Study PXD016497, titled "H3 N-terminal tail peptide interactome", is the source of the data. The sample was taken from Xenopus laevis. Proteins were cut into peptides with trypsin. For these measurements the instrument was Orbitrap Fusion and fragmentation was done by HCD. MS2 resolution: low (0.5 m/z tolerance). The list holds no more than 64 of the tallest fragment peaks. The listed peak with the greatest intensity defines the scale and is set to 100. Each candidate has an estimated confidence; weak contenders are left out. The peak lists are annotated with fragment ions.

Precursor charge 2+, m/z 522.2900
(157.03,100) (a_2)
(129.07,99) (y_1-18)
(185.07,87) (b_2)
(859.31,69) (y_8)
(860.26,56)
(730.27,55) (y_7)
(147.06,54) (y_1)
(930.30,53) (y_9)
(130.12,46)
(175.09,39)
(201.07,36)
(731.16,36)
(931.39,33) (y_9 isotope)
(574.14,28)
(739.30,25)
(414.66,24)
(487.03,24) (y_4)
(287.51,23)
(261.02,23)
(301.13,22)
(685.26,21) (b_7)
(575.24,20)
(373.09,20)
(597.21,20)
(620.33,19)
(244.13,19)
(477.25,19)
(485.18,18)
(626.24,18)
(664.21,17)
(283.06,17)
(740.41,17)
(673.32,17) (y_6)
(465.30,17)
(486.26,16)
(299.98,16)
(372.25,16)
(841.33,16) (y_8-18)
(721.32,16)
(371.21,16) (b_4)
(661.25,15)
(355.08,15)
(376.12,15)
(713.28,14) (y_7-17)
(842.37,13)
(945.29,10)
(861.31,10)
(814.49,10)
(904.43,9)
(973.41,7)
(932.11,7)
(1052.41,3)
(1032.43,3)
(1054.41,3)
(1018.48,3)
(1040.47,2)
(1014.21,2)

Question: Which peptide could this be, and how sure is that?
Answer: LAEGGEQLVK, probability 99%